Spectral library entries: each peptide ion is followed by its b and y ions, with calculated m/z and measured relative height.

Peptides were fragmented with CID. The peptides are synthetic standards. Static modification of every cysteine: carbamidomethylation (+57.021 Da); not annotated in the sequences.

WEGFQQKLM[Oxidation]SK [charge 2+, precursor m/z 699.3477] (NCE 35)
234.145 (0.050) y2
316.129 (0.108) b2
373.151 (0.060) b3
381.180 (0.091) y3
439.742 (0.019) y7(2+)
452.719 (0.001) b7(2+)
494.264 (0.133) y4
513.276 (0.036) y8(2+)
520.219 (0.033) b4
541.787 (1.000) y9(2+)
582.779 (0.009) b9(2+)
606.308 (0.150) y10(2+)
622.359 (0.124) y5
626.295 (0.040) b10(2+)
648.278 (0.038) b5
750.418 (0.105) y6
776.336 (0.035) b6
878.476 (0.110) y7
904.431 (0.062) b7
1017.515 (0.093) b8
1025.545 (0.032) y8
1082.566 (0.261) y9
1164.551 (0.090) b9
1211.609 (0.017) y10
1251.583 (0.027) b10

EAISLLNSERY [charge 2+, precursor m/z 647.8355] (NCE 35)
182.081 (0.007) y1
201.087 (0.071) b2
314.171 (0.083) b3
338.182 (0.127) y2
391.196 (0.006) y6(2+)
401.203 (0.089) b4
447.738 (0.012) y7(2+)
467.225 (0.108) y3
491.254 (0.071) y8(2+)
514.287 (0.174) b5
547.796 (0.328) y9(2+)
554.257 (0.274) y4
557.299 (1.000) b10(2+)
583.314 (0.023) y10(2+)
627.371 (0.200) b6
668.300 (0.606) y5
741.414 (0.050) b7
781.384 (0.553) y6
828.446 (0.032) b8
894.468 (0.117) y7
957.489 (0.039) b9
981.500 (0.353) y8
1094.584 (0.032) y9
1113.590 (0.049) b10
1165.621 (0.002) y10

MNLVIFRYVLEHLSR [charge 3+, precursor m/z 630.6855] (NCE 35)
246.091 (0.144) b2
256.651 (0.023) y4(2+)
262.151 (0.025) y2
321.172 (0.005) y5(2+)
359.175 (0.143) b3
375.235 (0.046) y3
377.714 (0.035) y6(2+)
427.248 (0.015) y7(2+)
437.752 (0.010) b7(2+)
458.243 (0.046) b4
512.294 (0.119) y4
519.284 (0.018) b8(2+)
568.818 (0.020) b9(2+)
571.327 (0.019) b5
586.830 (0.082) y9(2+)
625.360 (0.011) b10(2+)
641.337 (0.067) y5
660.365 (0.236) y10(2+)
689.881 (0.016) b11(2+)
716.907 (1.000) y11(2+)
718.396 (0.166) b6
754.421 (0.146) y6
758.411 (0.039) b12(2+)
766.441 (0.786) y12(2+)
814.953 (0.049) b13(2+)
822.983 (0.751) y13(2+)
853.489 (0.030) y7
858.469 (0.032) b14(2+)
874.497 (0.019) b7
880.004 (0.364) y14(2+)
1016.552 (0.014) y8
1037.560 (0.018) b8
1136.629 (0.019) b9
1249.713 (0.007) b10
1378.755 (0.015) b11

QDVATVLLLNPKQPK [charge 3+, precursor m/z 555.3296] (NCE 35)
244.093 (0.073) b2
244.166 (0.073) y2
299.190 (0.036) y5(2+)
343.161 (0.045) b3
356.211 (0.189) y6(2+)
372.224 (0.032) y3
412.753 (0.114) y7(2+)
414.198 (0.018) b4
469.295 (0.250) y8(2+)
500.319 (0.041) y4
515.246 (0.041) b5
525.837 (0.687) y9(2+)
575.371 (0.762) y10(2+)
597.372 (0.116) y5
614.314 (0.018) b6
625.895 (1.000) y11(2+)
661.414 (0.835) y12(2+)
710.912 (0.563) b13(2+)
710.948 (0.563) y13(2+)
711.415 (0.563) y6
759.438 (0.047) b14(2+)
768.461 (0.083) y14(2+)
824.499 (0.274) y7
840.483 (0.011) b8
937.583 (0.028) y8
953.567 (0.003) b9
1050.667 (0.009) y9
1067.609 (0.012) b10
1292.757 (0.004) b12

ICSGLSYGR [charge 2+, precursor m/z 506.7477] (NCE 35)
175.119 (0.006) y1
232.140 (0.025) y2
274.122 (0.299) b2
298.164 (0.001) y5(2+)
361.154 (0.221) b3
370.190 (0.003) y7(2+)
395.204 (0.063) y3
418.175 (0.036) b4
450.206 (0.177) y8(2+)
482.236 (0.189) y4
531.260 (0.056) b5
595.320 (0.041) y5
618.292 (0.015) b6
652.341 (0.132) y6
739.373 (1.000) y7
781.355 (0.011) b7
838.376 (0.004) b8
899.404 (0.069) y8

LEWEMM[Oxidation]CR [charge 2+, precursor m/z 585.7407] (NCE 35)
175.119 (0.049) y1
243.134 (0.175) b2
307.116 (0.003) y4(2+)
335.150 (0.083) y2
371.638 (0.010) y5(2+)
429.213 (0.088) b3
464.677 (1.000) y6(2+)
482.185 (0.107) y3
529.199 (0.105) y7(2+)
558.256 (0.141) b4
613.225 (0.268) y4
689.296 (0.037) b5
742.268 (0.280) y5
836.332 (0.040) b6
928.347 (0.698) y6
996.362 (0.032) b7
1057.390 (0.020) y7

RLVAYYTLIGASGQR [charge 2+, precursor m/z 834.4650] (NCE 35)
270.192 (0.038) b2
303.178 (0.026) y2
360.199 (0.053) y3
369.261 (0.062) b3
401.233 (0.051) y8(2+)
434.240 (0.023) b7(2+)
440.298 (0.111) b4
447.231 (0.088) y4
451.756 (0.028) y9(2+)
518.268 (0.097) y5
533.288 (0.017) y10(2+)
547.324 (0.021) b9(2+)
575.290 (0.557) y6
603.361 (0.196) b5
611.353 (0.023) b11(2+)
650.338 (0.012) y12(2+)
683.380 (0.123) b13(2+)
688.374 (0.295) y7
747.409 (0.018) b14(2+)
756.414 (0.063) y14(2+)
766.425 (0.265) b6
801.458 (0.362) y8
867.472 (0.214) b7
902.505 (0.413) y9
980.556 (0.640) b8
1065.569 (1.000) y10
1093.641 (0.990) b9
1150.662 (0.265) b10
1221.699 (0.448) b11
1228.632 (0.463) y11
1299.669 (0.420) y12
1308.731 (0.224) b12
1365.753 (0.196) b13
1398.738 (0.562) y13
1493.811 (0.393) b14
1511.822 (0.682) y14